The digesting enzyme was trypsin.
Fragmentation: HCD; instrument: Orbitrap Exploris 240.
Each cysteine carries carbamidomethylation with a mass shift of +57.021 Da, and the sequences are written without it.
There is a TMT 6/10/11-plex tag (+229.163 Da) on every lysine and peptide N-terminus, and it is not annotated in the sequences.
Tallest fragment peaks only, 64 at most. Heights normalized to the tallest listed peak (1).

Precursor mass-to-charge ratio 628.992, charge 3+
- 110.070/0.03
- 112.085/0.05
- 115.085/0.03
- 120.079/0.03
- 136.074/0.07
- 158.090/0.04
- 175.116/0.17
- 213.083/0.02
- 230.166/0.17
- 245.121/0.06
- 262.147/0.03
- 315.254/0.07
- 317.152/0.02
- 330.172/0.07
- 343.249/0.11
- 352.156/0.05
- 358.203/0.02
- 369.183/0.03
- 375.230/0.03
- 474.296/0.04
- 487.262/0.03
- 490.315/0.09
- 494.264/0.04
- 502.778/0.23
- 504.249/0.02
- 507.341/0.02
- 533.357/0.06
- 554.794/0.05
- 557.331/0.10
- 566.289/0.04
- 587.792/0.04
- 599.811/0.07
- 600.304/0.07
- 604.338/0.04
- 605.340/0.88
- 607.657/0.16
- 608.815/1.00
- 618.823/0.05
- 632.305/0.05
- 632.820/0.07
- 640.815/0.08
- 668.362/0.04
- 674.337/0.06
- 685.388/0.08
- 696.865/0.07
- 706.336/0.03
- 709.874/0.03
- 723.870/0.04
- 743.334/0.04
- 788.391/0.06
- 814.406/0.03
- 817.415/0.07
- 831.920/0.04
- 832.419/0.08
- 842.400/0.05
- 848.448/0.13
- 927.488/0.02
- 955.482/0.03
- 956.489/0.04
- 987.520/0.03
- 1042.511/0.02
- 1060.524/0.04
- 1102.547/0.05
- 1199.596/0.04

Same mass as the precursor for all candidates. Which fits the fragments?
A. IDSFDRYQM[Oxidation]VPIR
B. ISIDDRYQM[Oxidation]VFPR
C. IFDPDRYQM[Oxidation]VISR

IFDPDRYQM[Oxidation]VISR, candidate C. Matches among the b and y ions: 2 for A, 2 for B and 12 for C.

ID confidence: very strong
Fragment ions: 175.12 [y1+ +R] | 262.15 [y2+ +S] | 375.23 [y3+ +I] | 474.30 [y4+ +V] | 640.82 [y10++] | 343.25 [b1+ +I] | 490.32 [b2+ +F] | 605.34 [b3+ +D] | 817.42 [b5+ +PD] | 487.26 [b6++ +R] | 632.82 [b8++ +YQ] | 706.34 [b9++ +M[Oxidation]] | 158.09 [y1-NH3+] | 245.12 [y2-NH3+] | 358.20 [y3-NH3+] | 557.33 [y5-CH4SO+] | 685.39 [y6-CH4SO+] | 848.45 [y7-CH4SO+] | 608.82 [y10-CH4SO++] | 632.31 [y10-NH3++] | 956.49 [b6-NH3+] | 315.25 [a1+] | 607.66 [p-CH4SO+++] | 369.18 [int(PDR)] | 112.09 [R-NH3 immonium] | 120.08 [F immonium] | 136.07 [Y immonium] | 230.17 [whole tag]